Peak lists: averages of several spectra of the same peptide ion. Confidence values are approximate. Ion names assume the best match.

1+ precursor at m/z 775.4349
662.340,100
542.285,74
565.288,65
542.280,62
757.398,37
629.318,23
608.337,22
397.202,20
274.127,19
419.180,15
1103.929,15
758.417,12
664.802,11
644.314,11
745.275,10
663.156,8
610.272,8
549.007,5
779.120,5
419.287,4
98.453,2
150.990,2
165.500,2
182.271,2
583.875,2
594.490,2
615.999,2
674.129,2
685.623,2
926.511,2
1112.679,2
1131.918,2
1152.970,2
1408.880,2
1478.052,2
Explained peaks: 397.202 y3 | 565.288 y5 | 662.340 y6 | 542.285 b5 | 629.318 b6 | 419.180 internal PAYS
Top hit: IPPAYSK [99%]
Mods: none
Elemental formula: C37H58N8O10
Calculated monoisotopic mass: 774.4276 Da
Protein match: Ribulose bisphosphate carboxylase large chain (rbcL, P00874)
Position in protein: 140-146
Species: Zea mays
Order not shown by the fragments: P3-A4

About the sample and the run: Species: Zea mays. The peptide ions were fragmented by CID.